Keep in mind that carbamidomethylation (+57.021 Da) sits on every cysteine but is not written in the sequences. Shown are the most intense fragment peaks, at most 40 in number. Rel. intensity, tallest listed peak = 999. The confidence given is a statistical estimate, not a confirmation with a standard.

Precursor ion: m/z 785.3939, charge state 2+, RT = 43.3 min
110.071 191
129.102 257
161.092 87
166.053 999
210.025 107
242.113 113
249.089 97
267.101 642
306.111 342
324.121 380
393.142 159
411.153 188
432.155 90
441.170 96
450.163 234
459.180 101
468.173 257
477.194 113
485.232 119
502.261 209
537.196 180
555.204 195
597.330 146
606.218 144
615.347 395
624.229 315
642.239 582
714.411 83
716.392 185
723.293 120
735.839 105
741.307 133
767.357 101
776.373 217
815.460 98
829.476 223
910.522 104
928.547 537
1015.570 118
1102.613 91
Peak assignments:
| m/z | ion |
|---|---|
| 166.05 | y(1) +M[Oxidation] |
| 267.10 | y(2) +T |
| 324.12 | y(3) +G |
| 411.15 | y(4) +S |
| 468.17 | y(5) +G |
| 555.20 | y(6) +S |
| 642.24 | y(7) +S |
| 741.31 | y(8) +V |
| 502.26 | b(5) |
| 615.35 | b(6) +I |
| 716.39 | b(7) +T |
| 829.48 | b(8) +L |
| 928.55 | b(9) +V |
| 1015.57 | b(10) +S |
| 1102.61 | b(11) +S |
| 249.09 | y(2)-18 |
| 306.11 | y(3)-18 |
| 393.14 | y(4)-18 |
| 450.16 | y(5)-18 |
| 537.20 | y(6)-18 |
| 624.23 | y(7)-18 |
| 723.29 | y(8)-18 |
| 242.11 | b(3)-18 |
| 485.23 | b(5)-17 |
| 597.33 | b(6)-18 |
| 161.09 | a(2) |
Best match: TSANKITLVSSGSGTM[Oxidation] - 0.99
Calculated monoisotopic mass: 1568.7716 Da
Share of listed intensity explained: 80%
Cleavages seen: 11 of 15
Protein: Flotillin-1 (FLOT1, O75955)
Residues: 373-388
Protein's organism: Homo sapiens
Neutral mass: 1568.773 Da

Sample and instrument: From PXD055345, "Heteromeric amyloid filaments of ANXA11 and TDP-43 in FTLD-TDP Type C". Organism(s): Homo sapiens. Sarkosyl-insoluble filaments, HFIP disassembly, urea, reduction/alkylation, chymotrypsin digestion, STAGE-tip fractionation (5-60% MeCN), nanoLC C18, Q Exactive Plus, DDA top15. Sample details: material: prefrontal cortex, sarkosyl-insoluble filament extract; clinical group: FTLD-TDP type C; extract: sarkosyl-insoluble, chymotrypsin digest; fraction: 4. Digested with chymotrypsin. The measurements used Q Exactive Plus as the mass spectrometer and HCD for fragmentation.